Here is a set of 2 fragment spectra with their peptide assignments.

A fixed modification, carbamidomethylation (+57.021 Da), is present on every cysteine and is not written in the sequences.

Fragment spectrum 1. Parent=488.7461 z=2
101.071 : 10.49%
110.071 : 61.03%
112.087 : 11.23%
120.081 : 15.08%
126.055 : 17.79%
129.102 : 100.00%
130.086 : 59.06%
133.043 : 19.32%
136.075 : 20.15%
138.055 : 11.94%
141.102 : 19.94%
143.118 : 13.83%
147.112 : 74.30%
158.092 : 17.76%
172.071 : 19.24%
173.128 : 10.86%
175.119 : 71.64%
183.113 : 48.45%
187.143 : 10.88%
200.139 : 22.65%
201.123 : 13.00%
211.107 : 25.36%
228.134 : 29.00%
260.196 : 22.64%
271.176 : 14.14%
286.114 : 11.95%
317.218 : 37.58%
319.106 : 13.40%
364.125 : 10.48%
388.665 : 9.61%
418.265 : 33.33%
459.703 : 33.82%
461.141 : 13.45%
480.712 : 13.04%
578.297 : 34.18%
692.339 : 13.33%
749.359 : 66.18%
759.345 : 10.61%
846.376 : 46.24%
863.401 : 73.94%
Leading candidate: INGNCTGIK - 0.99
Peak identities: 129.102 y1-H2O | 130.086 y1-NH3 | 133.043 immonium C(cam) | 147.112 y1 | 172.071 int(NG) | 200.139 a2 | 201.123 y4-NH3^2 | 211.107 b2-NH3 | 228.134 b2 | 260.196 y2 | 286.114 int(NGN) | 317.218 y3 | 319.106 int(CTG) | 418.265 y4 | 578.297 y5 | 692.339 y6 | 749.359 y7 | 846.376 y8-NH3 | 863.401 y8

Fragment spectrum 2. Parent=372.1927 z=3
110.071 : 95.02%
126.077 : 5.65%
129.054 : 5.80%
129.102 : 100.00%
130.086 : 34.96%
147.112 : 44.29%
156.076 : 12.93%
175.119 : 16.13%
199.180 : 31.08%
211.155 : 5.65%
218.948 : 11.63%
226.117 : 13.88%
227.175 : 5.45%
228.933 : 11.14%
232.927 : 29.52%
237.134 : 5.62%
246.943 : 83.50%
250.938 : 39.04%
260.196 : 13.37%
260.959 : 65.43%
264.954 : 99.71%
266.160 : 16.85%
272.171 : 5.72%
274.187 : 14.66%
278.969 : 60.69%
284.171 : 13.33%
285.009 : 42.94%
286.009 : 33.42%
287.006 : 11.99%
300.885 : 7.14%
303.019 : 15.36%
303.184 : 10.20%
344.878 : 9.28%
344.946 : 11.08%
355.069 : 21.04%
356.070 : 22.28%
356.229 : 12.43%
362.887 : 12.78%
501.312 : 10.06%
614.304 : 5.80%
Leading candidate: KDKEACVHK - 0.90
Peak identities: 110.071 immonium H | 129.102 y1-H2O | 130.086 y1-NH3 | 147.112 y1 | 226.117 b2-H2O | 266.160 y2-H2O | 284.171 y2 | 614.304 y5

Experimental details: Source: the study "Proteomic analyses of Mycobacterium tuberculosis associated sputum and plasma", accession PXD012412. Species in the dataset: Mycobacterium tuberculosis and Homo sapiens. Experimental condition: extract: FASP tryptic digest. Protease for the digest: trypsin. The peptide ions were fragmented by HCD; the mass spectrometer was Q Exactive.